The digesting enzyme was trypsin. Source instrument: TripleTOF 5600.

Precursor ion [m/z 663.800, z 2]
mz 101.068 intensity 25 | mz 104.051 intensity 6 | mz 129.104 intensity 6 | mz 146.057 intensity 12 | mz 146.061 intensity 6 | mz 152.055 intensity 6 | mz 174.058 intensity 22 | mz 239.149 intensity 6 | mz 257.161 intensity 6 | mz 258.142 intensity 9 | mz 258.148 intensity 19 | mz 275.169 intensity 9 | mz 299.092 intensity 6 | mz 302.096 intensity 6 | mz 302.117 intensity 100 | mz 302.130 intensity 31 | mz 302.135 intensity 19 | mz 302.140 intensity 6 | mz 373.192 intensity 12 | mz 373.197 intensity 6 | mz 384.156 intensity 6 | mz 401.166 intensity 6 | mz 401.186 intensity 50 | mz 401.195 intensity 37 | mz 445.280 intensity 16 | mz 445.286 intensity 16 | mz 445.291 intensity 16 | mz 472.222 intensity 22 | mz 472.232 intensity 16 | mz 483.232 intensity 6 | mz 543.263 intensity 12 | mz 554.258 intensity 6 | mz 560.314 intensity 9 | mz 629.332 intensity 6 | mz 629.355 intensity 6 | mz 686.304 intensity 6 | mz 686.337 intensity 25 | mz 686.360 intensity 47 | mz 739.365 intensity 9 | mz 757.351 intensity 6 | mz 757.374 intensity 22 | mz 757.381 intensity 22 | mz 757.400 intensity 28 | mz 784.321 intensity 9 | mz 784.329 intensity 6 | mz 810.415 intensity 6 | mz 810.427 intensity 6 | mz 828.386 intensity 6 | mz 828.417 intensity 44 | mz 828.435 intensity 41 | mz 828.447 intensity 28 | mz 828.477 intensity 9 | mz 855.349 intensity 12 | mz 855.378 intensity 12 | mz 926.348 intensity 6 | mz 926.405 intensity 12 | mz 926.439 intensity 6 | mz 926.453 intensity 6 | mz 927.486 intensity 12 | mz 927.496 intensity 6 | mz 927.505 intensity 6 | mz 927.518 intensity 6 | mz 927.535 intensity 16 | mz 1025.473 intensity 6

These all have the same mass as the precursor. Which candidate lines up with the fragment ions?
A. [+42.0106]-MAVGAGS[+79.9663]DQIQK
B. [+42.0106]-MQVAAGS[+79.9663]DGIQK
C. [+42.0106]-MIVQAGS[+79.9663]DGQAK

Candidate B. Matched ions (b and y): 6 for A, 12 for B and 1 for C.

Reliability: secure, 99%
Assignments:
- immonium M, 104.051
- y1-H2O, 129.104
- a1, 146.061
- b1, 174.058
- y2-H2O, 257.161
- y2-NH3, 258.148
- y2, 275.169
- b2, 302.117
- a3, 373.192
- b3-NH3, 384.156
- b3, 401.186
- y4, 445.280
- b4, 472.222
- b5, 543.263
- y5, 560.314
- y6-H3PO4, 629.332
- y7-H3PO4, 686.337
- y8-H3PO4, 757.381
- y7, 784.321
- b8-H3PO4, 784.329
- y9-H3PO4, 828.417
- y8, 855.349
- y9, 926.405
- y10-H3PO4, 927.486
- y10, 1025.473